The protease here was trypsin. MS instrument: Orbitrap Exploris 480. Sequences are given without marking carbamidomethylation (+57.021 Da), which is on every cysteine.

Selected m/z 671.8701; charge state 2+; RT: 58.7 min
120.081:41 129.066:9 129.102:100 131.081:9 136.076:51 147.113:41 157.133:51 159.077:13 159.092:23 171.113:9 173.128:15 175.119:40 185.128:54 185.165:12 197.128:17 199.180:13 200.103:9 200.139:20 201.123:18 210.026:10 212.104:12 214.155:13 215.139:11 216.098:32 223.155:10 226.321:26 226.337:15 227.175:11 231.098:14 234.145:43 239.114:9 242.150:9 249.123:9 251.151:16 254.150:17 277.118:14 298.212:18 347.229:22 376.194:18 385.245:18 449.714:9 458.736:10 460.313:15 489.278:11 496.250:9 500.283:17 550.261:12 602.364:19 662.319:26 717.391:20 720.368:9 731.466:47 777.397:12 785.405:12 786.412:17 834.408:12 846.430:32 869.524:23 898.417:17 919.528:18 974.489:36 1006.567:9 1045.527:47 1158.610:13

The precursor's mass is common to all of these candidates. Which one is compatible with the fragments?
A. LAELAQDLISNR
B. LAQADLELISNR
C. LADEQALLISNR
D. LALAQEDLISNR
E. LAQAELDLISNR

Answer: D

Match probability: 99%
Assigned peaks:
- 157.133: a(2)
- 175.119: y(1)
- 185.128: b(2)
- 298.212: b(3)
- 376.194: y(3)
- 489.278: y(4)
- 602.364: y(5)
- 717.391: y(6)
- 846.430: y(7)
- 974.489: y(8)
- 1045.527: y(9)
- 1158.610: y(10)